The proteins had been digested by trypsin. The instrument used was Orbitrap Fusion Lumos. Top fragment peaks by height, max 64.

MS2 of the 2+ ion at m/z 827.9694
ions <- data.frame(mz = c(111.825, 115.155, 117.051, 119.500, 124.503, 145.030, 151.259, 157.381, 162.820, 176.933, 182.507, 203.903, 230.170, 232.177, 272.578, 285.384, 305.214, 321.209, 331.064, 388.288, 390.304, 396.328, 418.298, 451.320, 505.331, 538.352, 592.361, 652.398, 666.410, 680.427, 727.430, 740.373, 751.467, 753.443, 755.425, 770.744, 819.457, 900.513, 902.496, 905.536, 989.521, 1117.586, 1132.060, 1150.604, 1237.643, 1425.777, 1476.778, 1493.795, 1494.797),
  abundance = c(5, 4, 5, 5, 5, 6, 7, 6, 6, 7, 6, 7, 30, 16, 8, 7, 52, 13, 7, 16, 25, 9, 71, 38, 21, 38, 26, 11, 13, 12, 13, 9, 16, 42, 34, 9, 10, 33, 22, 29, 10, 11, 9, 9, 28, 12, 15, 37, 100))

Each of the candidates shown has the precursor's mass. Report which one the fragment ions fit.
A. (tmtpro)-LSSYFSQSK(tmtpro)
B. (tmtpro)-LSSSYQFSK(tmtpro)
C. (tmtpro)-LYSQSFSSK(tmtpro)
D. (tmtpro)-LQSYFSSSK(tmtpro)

Option A.

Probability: 0.99
Matched peaks: 305.21 = whole tag | 390.30 = a1 | 418.30 = b1 | 451.32 = y1 | 505.33 = b2 | 538.35 = y2 | 592.36 = b3 | 666.41 = y3 | 727.43 = a4 | 753.44 = y4 | 755.43 = b4 | 819.46 = precursor-NH3++ | 900.51 = y5 | 902.50 = b5 | 989.52 = b6 | 1117.59 = b7 | 1150.60 = y7 | 1237.64 = y8